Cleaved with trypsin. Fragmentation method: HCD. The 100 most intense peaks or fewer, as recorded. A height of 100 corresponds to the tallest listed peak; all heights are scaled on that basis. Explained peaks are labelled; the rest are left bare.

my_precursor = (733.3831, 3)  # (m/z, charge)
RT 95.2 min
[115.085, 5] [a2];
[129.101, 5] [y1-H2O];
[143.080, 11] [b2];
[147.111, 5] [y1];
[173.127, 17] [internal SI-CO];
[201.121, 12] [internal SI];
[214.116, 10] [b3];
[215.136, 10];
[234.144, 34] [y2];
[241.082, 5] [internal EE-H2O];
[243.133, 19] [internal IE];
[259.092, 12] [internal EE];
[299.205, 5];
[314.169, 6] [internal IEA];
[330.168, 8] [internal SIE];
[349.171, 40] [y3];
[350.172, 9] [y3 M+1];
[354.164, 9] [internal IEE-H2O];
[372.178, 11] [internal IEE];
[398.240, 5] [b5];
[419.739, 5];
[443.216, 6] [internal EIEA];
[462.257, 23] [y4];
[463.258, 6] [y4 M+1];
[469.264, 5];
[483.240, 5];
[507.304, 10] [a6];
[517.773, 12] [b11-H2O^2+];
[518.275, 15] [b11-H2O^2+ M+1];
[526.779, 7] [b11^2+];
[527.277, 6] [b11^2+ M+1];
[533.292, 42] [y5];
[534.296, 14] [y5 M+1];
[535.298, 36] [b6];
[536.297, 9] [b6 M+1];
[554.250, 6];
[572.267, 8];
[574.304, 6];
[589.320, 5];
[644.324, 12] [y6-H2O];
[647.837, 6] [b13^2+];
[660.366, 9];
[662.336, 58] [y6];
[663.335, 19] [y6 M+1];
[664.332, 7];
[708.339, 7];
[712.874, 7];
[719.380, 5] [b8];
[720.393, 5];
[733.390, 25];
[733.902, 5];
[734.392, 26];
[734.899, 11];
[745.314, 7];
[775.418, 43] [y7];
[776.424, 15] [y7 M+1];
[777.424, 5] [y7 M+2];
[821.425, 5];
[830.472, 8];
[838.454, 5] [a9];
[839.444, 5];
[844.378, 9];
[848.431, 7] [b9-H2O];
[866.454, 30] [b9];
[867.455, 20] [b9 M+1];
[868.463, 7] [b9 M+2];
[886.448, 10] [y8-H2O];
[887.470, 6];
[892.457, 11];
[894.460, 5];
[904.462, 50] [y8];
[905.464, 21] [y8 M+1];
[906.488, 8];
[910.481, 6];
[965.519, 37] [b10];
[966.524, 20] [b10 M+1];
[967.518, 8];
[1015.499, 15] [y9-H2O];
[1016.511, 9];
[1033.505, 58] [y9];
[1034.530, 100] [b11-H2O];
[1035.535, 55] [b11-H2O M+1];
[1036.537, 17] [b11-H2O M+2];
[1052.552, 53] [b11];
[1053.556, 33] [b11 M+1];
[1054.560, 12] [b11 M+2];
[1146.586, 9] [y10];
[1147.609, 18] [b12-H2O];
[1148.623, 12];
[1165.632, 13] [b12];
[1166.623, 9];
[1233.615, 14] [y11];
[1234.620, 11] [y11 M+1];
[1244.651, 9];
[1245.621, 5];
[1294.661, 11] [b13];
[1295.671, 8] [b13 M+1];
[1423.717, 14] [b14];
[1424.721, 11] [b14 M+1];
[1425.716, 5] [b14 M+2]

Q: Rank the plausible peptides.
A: AAAIAHPSFVSIEEIEAIDSK 99%

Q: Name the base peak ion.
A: The ion at m/z 1034.530 is b11-H2O, corresponding to the first 11 residues (AAAIAHPSFVS), charge 1+ after loss of water.

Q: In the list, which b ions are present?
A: b2, b3, b5, b6, b8, b9, b10, b11, b12, b13 and b14.